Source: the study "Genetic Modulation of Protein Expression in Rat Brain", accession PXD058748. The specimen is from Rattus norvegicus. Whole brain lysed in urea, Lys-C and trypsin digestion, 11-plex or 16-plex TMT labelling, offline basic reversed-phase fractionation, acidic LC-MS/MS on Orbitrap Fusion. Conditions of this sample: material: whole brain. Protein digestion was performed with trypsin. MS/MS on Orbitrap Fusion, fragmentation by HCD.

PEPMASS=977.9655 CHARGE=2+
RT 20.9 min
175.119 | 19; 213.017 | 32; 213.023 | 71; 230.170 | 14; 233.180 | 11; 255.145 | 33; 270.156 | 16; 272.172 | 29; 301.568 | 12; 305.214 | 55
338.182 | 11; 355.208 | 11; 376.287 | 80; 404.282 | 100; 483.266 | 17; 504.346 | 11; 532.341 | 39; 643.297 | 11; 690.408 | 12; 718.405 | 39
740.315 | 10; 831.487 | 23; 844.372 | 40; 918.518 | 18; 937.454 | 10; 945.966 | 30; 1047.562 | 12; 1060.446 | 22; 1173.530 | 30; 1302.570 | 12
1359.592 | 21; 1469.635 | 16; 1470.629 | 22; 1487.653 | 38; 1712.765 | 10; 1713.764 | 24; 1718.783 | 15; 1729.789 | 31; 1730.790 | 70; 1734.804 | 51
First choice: [+304.2071]-VQGELSESNC[+57.0215]GAM[+15.9949]PR - secure, 99%
Modifications: a TMTpro tag on the N-terminus, carbamidomethylation on C10 and oxidation on M13
Precursor error: -2.3 ppm
Backbone bonds with an ion: 8 of 14
From protein: Contactin-associated protein 1 (Cntnap1, P97846)
Location: 1242-1256
Marked peaks:
  175.119 y1
  272.172 y2
  404.282 b1
  532.341 b2
  718.405 b4
  831.487 b5
  918.518 b6
  1047.562 b7
  255.145 y2-NH3
  355.208 y3-CH4SO
  483.266 y5-CH4SO
  643.297 y6-CH4SO
  844.372 y8-CH4SO
  1060.446 y10-CH4SO
  1173.530 y11-CH4SO
  1302.570 y12-CH4SO
  1359.592 y13-CH4SO
  1487.653 y14-CH4SO
  376.287 a1
  504.346 a2
  690.408 a4
  945.966 precursor-CH4SO++
  305.214 intact tag